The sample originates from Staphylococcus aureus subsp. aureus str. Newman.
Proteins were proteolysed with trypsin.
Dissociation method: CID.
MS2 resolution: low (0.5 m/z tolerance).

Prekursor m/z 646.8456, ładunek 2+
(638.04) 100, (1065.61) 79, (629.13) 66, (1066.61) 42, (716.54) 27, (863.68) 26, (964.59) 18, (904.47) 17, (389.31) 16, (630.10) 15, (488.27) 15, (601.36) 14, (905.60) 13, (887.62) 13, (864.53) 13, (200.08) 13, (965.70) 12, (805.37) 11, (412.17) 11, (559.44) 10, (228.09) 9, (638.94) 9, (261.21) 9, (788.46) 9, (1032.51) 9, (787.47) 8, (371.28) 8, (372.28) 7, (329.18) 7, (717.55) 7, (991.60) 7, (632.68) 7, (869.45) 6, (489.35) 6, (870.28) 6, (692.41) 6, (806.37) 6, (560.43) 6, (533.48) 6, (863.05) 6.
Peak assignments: 261.21: y(2); 389.31: y(3); 488.27: y(4); 601.36: y(5); 716.54: y(6); 863.68: y(7); 964.59: y(8); 1065.61: y(9); 533.48: y(9)^2; 228.09: b(2); 329.18: b(3); 692.41: b(6); 805.37: b(7); 904.47: b(8); 1032.51: b(9); 371.28: y(3)-H2O; 412.17: b(4)-H2O; 559.44: b(5)-H2O; 787.47: b(7)-H2O; 200.08: a(2); 638.04: p-H2O^2; 489.35: y(4) iso1; 717.55: y(6) iso1; 806.37: b(7) iso1; 864.53: y(7) iso1; 965.70: y(8) iso1; 1066.61: y(9) iso1
Best match: [Carbamidomethyl]-GITTFDLVQNK
Confidence in the match: 55%
Neutral mass: 1291.677 Da